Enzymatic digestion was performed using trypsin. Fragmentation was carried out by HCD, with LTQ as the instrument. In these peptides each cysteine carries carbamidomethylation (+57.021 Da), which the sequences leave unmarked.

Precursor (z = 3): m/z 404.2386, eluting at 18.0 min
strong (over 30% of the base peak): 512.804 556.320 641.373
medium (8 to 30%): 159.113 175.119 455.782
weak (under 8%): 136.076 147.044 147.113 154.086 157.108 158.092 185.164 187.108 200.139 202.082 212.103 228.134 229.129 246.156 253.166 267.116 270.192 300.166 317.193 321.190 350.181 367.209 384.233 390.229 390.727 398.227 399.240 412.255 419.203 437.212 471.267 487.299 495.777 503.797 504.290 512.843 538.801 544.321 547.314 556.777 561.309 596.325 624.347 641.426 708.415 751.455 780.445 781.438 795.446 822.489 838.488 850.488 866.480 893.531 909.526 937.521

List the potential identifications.
  VSNLRPGGLAAR (99%)

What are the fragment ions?
y1-H2O = 157.108 | y1-NH3 = 158.092 | a2 = 159.113 | y1 = 175.119 | b2 = 187.108 | internal NL-CO = 200.139 | internal SN = 202.082 | internal PGG = 212.103 | internal NL = 228.134 | y2-NH3 = 229.129 | y2 = 246.156 | internal LR = 270.192 | y3-NH3 = 300.166 | y3 = 317.193 | y7++ = 321.190 | internal NLR = 384.233 | y8-NH3++ = 390.727 | y8++ = 399.240 | y9++ = 455.782 | internal SNLR = 471.267 | y5 = 487.299 | y10-NH3++ = 504.290 | y10++ = 512.804 | y6 = 544.321 | y11-H2O++ = 547.314 | y11++ = 556.320 | y7-NH3 = 624.347 | y7 = 641.373 | y8-NH3 = 780.445 | b8 = 781.438 | y9-NH3 = 893.531

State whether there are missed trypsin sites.
Zero.

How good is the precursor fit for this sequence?
The theoretical m/z is 404.2387, which gives an error of -0.2 ppm.

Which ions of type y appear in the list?
y1, y2, y3, y5, y6, y7, y8, y9, y10 and y11.